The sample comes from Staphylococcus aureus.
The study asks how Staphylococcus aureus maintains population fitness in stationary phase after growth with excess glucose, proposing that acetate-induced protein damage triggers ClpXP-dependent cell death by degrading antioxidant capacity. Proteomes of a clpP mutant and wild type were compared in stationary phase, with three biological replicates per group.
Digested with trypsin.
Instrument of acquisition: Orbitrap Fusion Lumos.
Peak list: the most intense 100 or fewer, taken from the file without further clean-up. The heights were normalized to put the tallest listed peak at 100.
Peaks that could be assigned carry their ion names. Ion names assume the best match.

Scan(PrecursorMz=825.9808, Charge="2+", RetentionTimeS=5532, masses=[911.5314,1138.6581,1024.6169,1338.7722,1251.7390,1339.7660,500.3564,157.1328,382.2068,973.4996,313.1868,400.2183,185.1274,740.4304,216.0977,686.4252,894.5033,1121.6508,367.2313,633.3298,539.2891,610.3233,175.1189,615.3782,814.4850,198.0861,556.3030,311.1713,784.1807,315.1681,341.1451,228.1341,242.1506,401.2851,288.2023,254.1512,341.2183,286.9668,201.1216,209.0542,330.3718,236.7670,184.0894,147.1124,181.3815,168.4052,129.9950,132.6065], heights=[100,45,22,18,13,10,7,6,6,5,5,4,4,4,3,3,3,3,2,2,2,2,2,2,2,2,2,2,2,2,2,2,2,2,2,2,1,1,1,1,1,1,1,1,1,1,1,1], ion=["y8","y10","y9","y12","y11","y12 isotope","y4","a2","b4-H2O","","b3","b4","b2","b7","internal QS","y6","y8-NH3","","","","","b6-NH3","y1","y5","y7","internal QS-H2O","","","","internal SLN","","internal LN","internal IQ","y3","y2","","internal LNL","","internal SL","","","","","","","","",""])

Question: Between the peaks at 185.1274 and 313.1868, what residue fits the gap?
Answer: The spacing comes out at 128.0594. That corresponds to glutamine (Q), residue mass 128.0586.

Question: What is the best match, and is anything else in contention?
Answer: AIQSLNLPQADVIIR [very high, 99%]

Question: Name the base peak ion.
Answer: m/z 911.5314 is due to y8, that is, the last 8 residues (PQADVIIR), charge 1+.